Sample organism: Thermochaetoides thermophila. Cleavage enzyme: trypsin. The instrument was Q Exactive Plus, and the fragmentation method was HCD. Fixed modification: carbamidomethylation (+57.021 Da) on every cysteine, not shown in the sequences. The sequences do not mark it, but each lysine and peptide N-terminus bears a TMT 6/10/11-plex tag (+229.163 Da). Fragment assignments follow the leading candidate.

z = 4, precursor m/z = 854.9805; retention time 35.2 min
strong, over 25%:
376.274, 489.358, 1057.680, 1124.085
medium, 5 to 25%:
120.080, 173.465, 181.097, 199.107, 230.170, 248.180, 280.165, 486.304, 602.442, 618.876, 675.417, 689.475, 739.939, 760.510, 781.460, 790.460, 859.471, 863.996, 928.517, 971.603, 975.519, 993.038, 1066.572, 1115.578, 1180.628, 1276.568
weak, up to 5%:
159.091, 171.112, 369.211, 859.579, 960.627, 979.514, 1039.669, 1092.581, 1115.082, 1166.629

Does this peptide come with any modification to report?
The answer is no.

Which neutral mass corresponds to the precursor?
First m/z − 1.00728, then × 4: 3415.893 Da.

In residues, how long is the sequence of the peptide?
25 residues long.

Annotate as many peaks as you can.
y1 at 376.274 | y2 at 489.358 | y3 at 602.442 | y4 at 689.475 | y5 at 760.510 | y6 at 859.579 | y7 at 960.627 | y8 at 1057.680 | y12++ at 781.460 | b5 at 971.603 | b5++ at 486.304 | b8++ at 618.876 | b9++ at 675.417 | b10++ at 739.939 | b11++ at 790.460 | b12++ at 863.996 | b13++ at 928.517 | b14++ at 993.038 | b15++ at 1066.572 | b16++ at 1124.085 | b17++ at 1180.628 | y8-H2O at 1039.669 | y19-NH3++ at 1166.629 | b16-H2O++ at 1115.082 | b16-NH3++ at 1115.578 | internal VA at 171.112 | internal PT-H2O at 181.097 | internal PT at 199.107 | internal PTVA at 369.211 | imm. F at 120.080 | tag ion at 230.170

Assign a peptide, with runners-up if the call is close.
1. VNNGKPPALETFEEFDIPTVASLLK | high

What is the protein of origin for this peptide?
Putative rho-GTPase-activating protein (CTHT_0029220, G0S834, Chaetomium thermophilum), residues 522 to 546.

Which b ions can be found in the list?
b5, b8, b9, b10, b11, b12, b13, b14, b15, b16 and b17.